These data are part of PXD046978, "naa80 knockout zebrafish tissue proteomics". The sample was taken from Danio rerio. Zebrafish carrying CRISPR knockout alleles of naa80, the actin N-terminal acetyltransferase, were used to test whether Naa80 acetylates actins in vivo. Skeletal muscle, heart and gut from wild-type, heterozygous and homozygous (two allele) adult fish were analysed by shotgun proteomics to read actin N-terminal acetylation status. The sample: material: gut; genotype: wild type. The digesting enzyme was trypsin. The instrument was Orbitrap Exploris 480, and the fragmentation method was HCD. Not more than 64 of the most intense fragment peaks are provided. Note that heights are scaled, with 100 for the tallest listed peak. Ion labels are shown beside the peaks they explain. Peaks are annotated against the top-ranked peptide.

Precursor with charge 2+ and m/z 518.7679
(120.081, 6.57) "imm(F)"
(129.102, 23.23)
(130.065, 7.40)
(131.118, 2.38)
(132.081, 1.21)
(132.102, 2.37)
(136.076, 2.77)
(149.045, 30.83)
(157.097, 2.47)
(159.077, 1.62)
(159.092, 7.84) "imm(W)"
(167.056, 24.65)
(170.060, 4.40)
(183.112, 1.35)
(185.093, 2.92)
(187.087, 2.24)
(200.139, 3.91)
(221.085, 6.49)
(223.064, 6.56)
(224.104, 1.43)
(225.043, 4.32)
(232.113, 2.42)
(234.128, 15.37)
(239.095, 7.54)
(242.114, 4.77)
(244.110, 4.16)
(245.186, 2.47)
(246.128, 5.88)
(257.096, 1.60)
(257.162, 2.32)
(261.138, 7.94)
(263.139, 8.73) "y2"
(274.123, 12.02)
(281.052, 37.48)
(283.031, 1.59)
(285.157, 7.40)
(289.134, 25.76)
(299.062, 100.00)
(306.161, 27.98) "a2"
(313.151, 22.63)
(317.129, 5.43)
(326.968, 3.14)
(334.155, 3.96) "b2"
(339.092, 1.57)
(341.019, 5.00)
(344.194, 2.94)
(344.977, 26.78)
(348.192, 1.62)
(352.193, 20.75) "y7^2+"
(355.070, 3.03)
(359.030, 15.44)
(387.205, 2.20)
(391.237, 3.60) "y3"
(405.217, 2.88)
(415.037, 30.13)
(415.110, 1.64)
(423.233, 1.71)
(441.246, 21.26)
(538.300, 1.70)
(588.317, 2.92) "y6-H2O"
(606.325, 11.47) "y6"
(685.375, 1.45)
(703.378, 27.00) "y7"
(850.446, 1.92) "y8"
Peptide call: WFPSGAKPF
Confidence: 0.99
Modifications: none
Theoretical neutral mass: 1035.5178 Da
Precursor error: +3.3 ppm
Share of listed intensity explained: 19%
Backbone bonds with an ion: 5 of 8
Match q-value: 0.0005
Protein match: Alpha-amylase (amy2a, Q6P5J0)
Position in protein: 236-244
Taxon: Danio rerio
Precursor neutral mass: 1035.521 Da
Specificity: one end was not made by the enzyme
Order not fixed by the main ion series: S4-A6, P8-F9